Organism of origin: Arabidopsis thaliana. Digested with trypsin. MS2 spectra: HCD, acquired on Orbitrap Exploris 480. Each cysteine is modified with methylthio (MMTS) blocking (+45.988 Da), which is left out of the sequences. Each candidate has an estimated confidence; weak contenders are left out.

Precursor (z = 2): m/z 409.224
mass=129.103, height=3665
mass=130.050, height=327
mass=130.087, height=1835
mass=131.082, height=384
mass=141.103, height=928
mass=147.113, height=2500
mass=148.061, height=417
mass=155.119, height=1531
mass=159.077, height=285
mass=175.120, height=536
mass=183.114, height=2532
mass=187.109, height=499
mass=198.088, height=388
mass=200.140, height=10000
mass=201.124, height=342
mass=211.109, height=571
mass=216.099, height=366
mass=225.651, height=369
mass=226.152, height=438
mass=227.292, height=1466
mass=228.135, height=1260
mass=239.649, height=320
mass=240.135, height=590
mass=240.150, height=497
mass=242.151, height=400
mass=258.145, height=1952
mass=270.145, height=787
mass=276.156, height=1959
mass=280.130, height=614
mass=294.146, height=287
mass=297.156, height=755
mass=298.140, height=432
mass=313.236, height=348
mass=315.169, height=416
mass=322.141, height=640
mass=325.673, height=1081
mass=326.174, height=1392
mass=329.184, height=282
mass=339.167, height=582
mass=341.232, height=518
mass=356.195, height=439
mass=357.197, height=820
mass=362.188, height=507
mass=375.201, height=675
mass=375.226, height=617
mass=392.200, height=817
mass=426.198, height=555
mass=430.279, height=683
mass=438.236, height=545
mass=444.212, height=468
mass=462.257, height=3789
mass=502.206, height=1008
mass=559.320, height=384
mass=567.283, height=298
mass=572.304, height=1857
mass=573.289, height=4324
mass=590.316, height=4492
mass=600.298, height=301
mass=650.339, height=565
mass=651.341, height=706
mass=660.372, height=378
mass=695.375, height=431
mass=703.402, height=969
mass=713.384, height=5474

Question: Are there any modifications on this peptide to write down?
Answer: Nope.

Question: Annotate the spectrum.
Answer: 147.11 y1 +K, 276.16 y2 +E, 375.23 y3 +V, 462.26 y4 +S, 590.32 y5 +Q, 703.40 y6 +L, 228.14 b2 +NL, 356.20 b3 +Q, 129.10 y1-H2O, 130.09 y1-NH3, 258.15 y2-H2O, 572.30 y5-H2O, 573.29 y5-NH3, 211.11 b2-NH3, 339.17 b3-NH3, 426.20 b4-NH3, 200.14 a2, 187.11 SV internal, 198.09 QS-H2O internal, 216.10 QS internal, 242.15 LQ internal, 297.16 QSV-H2O internal, 315.17 QSV internal, 329.18 LQS internal, 444.21 QSVE internal

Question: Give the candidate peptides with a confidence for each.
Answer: NLQSVEK (confidence 0.99)

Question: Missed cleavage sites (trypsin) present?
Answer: None.

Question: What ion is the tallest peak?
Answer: The ion a2 gives the peak at m/z 200.140; it corresponds to the first 2 residues (NL), charge 1+, minus CO.

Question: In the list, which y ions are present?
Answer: y1, y2, y3, y4, y5 and y6.